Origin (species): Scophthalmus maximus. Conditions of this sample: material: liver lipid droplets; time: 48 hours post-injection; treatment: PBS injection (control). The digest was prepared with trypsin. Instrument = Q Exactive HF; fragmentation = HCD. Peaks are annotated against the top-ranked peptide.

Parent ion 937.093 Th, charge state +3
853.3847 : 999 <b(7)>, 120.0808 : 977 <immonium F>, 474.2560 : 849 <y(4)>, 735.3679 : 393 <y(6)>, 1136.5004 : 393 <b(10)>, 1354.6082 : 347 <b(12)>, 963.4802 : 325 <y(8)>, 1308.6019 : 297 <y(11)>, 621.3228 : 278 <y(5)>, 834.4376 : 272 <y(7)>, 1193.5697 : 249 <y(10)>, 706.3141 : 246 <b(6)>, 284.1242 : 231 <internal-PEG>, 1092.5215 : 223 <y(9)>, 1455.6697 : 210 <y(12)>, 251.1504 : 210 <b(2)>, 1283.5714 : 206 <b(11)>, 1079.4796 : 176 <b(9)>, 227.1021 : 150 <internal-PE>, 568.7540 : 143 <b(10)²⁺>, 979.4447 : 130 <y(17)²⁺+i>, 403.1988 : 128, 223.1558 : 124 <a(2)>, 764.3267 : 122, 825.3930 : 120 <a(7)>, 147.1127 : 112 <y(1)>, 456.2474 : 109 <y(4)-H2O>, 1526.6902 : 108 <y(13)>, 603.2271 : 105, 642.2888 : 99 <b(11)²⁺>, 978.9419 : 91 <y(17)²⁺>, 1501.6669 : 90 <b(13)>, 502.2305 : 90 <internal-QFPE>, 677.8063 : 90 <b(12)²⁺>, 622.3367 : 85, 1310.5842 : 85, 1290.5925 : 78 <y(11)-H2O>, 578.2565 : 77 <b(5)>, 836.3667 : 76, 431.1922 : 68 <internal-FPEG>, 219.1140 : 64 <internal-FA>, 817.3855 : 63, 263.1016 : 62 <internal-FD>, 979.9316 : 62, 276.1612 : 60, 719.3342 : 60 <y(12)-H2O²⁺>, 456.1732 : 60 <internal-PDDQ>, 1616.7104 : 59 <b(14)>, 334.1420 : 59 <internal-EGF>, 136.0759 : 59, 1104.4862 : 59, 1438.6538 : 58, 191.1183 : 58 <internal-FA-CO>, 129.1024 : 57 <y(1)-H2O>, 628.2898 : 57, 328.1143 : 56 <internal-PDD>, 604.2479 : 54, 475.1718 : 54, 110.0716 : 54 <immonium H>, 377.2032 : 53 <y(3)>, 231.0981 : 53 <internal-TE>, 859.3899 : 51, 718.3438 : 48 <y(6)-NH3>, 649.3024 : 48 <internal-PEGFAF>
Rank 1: HLPDDQFPEGFAFDTEEVNFPTEK, almost certain
Mods: none | Theoretical neutral mass: 2808.2555 Da | Cleavages seen: 18 of 23 | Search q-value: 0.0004 | Measured neutral mass: 2808.257 Da | Cleavage: one end was not made by the enzyme